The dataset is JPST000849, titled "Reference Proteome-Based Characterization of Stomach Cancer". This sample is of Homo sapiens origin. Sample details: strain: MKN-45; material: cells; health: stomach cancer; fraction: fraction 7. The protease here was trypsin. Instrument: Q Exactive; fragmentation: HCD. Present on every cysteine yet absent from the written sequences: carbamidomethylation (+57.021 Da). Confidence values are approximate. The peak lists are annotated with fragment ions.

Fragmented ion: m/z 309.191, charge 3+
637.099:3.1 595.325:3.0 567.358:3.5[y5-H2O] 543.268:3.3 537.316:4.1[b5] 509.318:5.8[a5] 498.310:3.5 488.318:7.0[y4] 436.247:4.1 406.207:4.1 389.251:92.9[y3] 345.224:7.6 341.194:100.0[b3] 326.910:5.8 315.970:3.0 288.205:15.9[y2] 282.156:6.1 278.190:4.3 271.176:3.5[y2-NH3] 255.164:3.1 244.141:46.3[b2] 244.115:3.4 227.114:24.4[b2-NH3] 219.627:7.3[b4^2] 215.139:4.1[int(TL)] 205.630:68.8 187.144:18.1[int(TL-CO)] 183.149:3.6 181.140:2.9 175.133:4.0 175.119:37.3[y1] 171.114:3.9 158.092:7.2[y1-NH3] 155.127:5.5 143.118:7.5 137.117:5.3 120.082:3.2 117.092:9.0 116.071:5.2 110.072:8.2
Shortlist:
* SRPPVTLR, firm, 99%
Intensity explained: 68%; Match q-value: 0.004; Neutral mass: 924.551 Da; Specificity: one end was not made by the enzyme; Residues the ladder does not order: S1-R2